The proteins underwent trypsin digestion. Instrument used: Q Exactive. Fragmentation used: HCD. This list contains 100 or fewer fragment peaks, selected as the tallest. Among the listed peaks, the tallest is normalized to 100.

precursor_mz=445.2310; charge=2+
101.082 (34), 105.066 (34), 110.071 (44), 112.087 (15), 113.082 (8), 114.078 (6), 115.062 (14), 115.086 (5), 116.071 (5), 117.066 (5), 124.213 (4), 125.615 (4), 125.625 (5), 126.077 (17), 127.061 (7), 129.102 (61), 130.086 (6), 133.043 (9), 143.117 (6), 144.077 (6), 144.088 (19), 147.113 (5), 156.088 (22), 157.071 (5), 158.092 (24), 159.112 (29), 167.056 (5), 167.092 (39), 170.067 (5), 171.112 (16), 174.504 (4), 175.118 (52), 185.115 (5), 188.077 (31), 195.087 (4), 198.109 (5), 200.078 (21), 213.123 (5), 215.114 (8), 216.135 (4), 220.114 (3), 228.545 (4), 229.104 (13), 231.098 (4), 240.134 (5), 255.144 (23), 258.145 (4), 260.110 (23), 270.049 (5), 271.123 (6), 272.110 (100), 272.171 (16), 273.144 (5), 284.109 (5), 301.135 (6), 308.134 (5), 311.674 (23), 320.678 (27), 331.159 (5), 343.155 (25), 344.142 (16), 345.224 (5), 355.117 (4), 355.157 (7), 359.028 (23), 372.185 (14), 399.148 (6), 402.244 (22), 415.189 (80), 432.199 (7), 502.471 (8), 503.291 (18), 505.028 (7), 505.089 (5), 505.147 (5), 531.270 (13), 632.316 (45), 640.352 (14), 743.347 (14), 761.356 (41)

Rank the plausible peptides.
KETVC[+57.0215]PR
Reliability: confident

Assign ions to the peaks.
  112.09 immonium R-NH3
  133.04 immonium C(cam)
  158.09 y1-NH3
  175.12 y1
  240.13 b2-H2O
  255.14 y2-NH3
  258.15 b2
  272.17 y2
  301.14 b5-NH3 2+
  372.19 y6-H2O 2+
  432.20 y3
  531.27 y4
  632.32 y5
  743.35 y6-H2O
  761.36 y6

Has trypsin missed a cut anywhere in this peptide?
The missed-cleavage count is 1, with no cut after K1.

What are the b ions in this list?
b2.

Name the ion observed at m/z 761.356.
What appears at m/z 761.356 is y6, namely the last 6 residues (ETVCPR), charge 1+.